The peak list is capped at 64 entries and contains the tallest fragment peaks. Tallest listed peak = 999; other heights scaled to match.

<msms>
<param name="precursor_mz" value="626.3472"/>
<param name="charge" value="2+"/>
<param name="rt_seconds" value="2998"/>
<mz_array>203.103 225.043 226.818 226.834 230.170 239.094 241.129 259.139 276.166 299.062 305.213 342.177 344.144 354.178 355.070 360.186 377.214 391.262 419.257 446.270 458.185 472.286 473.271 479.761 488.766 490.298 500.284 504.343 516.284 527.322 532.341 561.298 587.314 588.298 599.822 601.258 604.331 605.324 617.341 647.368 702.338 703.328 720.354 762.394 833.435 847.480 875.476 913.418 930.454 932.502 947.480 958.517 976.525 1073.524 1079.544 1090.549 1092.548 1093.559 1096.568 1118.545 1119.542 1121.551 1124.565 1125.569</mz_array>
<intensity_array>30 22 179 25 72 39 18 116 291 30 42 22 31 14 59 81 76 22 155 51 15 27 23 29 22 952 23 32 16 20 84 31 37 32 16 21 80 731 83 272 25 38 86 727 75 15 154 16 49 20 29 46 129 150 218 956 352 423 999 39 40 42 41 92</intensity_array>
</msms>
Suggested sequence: (+304.21)-NLDDITTR - 99%
Modifications: a TMTpro tag on the N-terminus
Elemental formula: C46[13C]7H91N13[15N]2O19
Calculated monoisotopic mass: 1250.6791 Da
Error: +0.6 ppm
Taxon: Bdellovibrio bacteriovorus
Residues the ladder does not order: T7-R8
Marked peaks: y4 490.30, y5 605.32, b4 762.39, y2 276.17, b3 647.37, b1 419.26, b5 875.48, b6 976.53, y2-17 259.14, y6 720.35, b2 532.34, p-18^2 617.34, y3-17 360.19, y3 377.21, y7 833.44, b6-18 958.52, intact tag 305.21, y6-17 703.33, y5-18 587.31, a2 504.34, y5-17 588.30, internal-LDD 344.14, internal-TT 203.10, y4-18 472.29, y6-18 702.34, y4-17 473.27, a1 391.26, a5 847.48

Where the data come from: Organism: Bdellovibrio bacteriovorus HD100. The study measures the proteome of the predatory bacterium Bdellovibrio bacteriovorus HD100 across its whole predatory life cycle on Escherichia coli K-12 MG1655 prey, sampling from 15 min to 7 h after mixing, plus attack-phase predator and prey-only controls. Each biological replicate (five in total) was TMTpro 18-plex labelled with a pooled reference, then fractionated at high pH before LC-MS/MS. Sample details: strain: HD100 and K-12 MG1655; material: cell pellet; genotype: wild type; medium: Ca/HEPES buffer. Cleaved with trypsin. Instrument used: Orbitrap Fusion Lumos.